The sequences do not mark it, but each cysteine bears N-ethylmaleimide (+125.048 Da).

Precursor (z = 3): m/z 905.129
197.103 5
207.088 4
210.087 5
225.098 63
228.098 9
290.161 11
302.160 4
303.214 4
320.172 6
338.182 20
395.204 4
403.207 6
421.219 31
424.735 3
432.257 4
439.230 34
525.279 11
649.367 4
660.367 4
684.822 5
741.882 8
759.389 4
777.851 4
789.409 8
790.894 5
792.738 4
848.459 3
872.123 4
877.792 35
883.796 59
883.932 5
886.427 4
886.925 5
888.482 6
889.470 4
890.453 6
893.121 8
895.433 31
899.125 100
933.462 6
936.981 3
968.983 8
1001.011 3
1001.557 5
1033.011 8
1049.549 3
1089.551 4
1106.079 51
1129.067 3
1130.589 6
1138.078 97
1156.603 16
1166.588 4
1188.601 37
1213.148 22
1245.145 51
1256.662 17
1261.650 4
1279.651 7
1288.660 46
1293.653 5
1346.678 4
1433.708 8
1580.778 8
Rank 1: HSLTPLQAVLVGEM[Oxidation]GDRENIQAYR [0.99]
Modified residues: oxidation on M14; Explained intensity: 75%; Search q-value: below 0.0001; Source protein: Tubulin-specific chaperone D (Tbcd, Q9VQ78); Organism: Drosophila melanogaster; Order taken from the database: L10-V11, G12-E13, M14-D16, R17-A22, Y23-R24
Fragment matches:
197.103,a2
207.088,b2-H2O
225.098,b2
320.172,b3-H2O
338.182,b3
421.219,b4-H2O
424.735,b8 2+
439.230,b4
525.279,y8 2+
649.367,b6
684.822,y11 2+
777.851,y13 2+
792.738,y21 3+
848.459,b8
883.796,precursor-CH4SO 3+
883.932,y15 2+
899.125,precursor-H2O 3+
933.462,y16 2+
936.981,y17-CH4SO 2+
968.983,y17 2+
1001.011,y18-CH4SO 2+
1033.011,y18 2+
1049.549,y8
1089.551,y19 2+
1106.079,y20-CH4SO 2+
1129.067,y20-H2O 2+
1138.078,y20 2+
1188.601,b22 2+
1213.148,y22-CH4SO 2+
1245.145,y22 2+
1256.662,y23-CH4SO 2+
1279.651,y23-H2O 2+
1288.660,y23 2+

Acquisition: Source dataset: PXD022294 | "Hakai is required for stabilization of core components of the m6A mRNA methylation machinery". Species sampled: Drosophila melanogaster. Experimental condition: strain: S2R+; material: cells; genotype: control knockdown (lacZ dsRNA). The proteins had been digested by trypsin. Instrument: Q Exactive Plus (fragmentation by HCD).